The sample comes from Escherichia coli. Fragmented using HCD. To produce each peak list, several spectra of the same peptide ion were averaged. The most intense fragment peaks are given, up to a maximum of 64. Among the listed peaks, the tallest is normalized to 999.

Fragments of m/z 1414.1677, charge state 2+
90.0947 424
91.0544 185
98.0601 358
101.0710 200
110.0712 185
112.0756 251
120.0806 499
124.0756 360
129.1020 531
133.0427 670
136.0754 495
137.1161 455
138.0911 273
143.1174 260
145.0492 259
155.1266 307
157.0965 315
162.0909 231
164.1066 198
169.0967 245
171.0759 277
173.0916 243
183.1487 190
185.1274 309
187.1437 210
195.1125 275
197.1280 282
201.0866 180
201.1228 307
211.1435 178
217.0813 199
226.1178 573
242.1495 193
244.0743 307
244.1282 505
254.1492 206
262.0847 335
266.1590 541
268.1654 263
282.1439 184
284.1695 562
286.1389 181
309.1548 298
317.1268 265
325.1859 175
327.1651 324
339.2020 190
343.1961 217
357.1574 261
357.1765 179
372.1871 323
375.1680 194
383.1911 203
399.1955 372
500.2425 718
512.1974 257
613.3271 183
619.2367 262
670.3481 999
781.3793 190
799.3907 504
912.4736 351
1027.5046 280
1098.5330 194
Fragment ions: y1 +K[Label:13C(6)15N(2)] at 155.1266; y2 +E at 284.1695; y3 +D at 399.1955; y4 +T at 500.2425; y5 +L at 613.3271; y6 +G at 670.3481; y7 +E at 799.3907; y8 +I at 912.4736; y9 +D at 1027.5046; y10 +A at 1098.5330; b2 +GV at 157.0965; b3 +C[Carbamidomethyl] at 317.1268; y1-H2O at 137.1161; y2-H2O at 266.1590; y7-H2O at 781.3793; a2 at 129.1020; GID internal at 286.1389; C[Carbamidomethyl]TL-H2O internal at 357.1574; C[Carbamidomethyl]TL internal at 375.1680; immonium Q at 101.0710; immonium C(cam) at 133.0427
Ranking:
#1 GVC[Carbamidomethyl]TLEDLAEQGIDDLADIEGLTDEK[Label:13C(6)15N(2)], probability 90%
Modified residues: carbamidomethylation on C3 and a heavy SILAC label on K26
Elemental formula: C111[13C]6H191N27[15N]2O49S
Calculated mass: 2826.3208 Da
Bonds covered: 12 of 25